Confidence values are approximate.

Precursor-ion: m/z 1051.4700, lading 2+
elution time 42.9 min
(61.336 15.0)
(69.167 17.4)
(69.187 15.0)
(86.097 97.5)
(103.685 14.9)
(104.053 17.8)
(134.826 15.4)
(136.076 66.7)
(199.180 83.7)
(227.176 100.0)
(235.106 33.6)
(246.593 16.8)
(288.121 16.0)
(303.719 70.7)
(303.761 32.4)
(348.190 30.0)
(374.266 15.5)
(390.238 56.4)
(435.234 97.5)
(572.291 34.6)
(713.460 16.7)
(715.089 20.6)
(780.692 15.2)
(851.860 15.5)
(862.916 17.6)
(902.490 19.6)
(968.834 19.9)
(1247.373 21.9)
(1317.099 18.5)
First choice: ILYAMDQDSNTYDHPYR
Est. probability: 0.90
Other contenders: none found
Modified residues: none
Molecular formula: C92H132N24O31S
Share of listed intensity explained: 61%
Bonds covered: 4 of 16
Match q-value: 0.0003
Protein match: DNA topoisomerase 4 subunit A (parC, A0ABN9YJ13)
Protein's organism: Fructobacillus tropaeoli
Precursor neutral mass: 2100.925 Da
Residues whose order the peaks leave open: A4-D13, P15-R17
Marked peaks:
(61.336 15.0) n/a
(69.167 17.4) n/a
(69.187 15.0) n/a
(86.097 97.5) L/I immonium
(103.685 14.9) n/a
(104.053 17.8) M immonium
(134.826 15.4) n/a
(136.076 66.7) Y immonium
(199.180 83.7) a2
(227.176 100.0) b2
(235.106 33.6) internal-YA
(246.593 16.8) n/a
(288.121 16.0) n/a
(303.719 70.7) n/a
(303.761 32.4) n/a
(348.190 30.0) internal-LYA
(374.266 15.5) n/a
(390.238 56.4) b3
(435.234 97.5) y3
(572.291 34.6) y4
(713.460 16.7) n/a
(715.089 20.6) n/a
(780.692 15.2) n/a
(851.860 15.5) n/a
(862.916 17.6) n/a
(902.490 19.6) n/a
(968.834 19.9) n/a
(1247.373 21.9) n/a
(1317.099 18.5) n/a

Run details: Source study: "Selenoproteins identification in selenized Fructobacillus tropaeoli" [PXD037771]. The origin of the sample is Fructobacillus tropaeoli. Recorded for this sample: strain: CRL 2034; material: cell-free extract; medium: MRSf; time: 24 h growth; extract: size-exclusion chromatography selenium peak fraction, trypsin digest. Cleaved with trypsin. Instrument: Q Exactive HF, HCD.